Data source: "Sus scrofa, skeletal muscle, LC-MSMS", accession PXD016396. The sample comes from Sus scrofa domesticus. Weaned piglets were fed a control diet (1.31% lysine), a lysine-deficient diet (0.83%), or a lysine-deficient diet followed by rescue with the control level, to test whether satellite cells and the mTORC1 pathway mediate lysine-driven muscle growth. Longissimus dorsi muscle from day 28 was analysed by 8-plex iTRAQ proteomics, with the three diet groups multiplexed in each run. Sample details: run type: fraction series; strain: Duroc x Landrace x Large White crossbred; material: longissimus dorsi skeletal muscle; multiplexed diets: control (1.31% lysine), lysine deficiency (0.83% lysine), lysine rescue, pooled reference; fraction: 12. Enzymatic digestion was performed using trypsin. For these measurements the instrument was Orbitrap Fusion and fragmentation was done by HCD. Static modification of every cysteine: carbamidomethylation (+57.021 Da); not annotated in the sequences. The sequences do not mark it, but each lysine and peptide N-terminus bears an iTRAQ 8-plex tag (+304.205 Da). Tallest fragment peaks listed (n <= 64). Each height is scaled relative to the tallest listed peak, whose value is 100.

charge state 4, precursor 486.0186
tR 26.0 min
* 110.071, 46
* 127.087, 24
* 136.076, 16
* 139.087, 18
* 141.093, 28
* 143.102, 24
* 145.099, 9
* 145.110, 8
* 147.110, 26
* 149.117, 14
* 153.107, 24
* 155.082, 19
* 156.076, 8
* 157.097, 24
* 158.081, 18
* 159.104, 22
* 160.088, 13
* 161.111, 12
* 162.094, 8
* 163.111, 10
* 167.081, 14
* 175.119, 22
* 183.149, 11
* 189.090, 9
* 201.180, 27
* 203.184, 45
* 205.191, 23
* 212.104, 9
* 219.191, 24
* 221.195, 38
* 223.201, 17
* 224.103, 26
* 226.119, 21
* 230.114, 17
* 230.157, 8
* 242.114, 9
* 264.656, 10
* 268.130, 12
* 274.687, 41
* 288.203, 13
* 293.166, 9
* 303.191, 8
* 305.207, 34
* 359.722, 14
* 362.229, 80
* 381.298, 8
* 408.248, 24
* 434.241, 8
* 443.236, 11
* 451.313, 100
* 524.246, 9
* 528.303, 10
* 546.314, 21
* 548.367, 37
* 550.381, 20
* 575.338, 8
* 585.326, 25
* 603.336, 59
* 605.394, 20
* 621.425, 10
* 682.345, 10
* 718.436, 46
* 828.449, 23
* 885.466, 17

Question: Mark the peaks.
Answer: 451.31: y1, 362.23: b1, 603.34: b4, 718.44: y4, 274.69: y2^2+, 548.37: y2, 224.10: internal PSG-18, 585.33: b4-18, 408.25: y5^2+, 828.45: b6, 546.31: b3, 605.39: y3, 885.47: b7, 359.72: y4^2+, 528.30: b3-18, 524.25: internal PSGPQG, 242.11: internal PSG, 575.34: a4

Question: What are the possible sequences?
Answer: GPSGPQGPSGPP(+15.99)GPK
Assignment confidence: 90%
Not ruled out: none close

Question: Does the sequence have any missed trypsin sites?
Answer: No site was missed.

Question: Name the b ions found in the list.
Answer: b1, b3, b4, b6 and b7.

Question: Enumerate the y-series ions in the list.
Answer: y1, y2, y3, y4 and y5.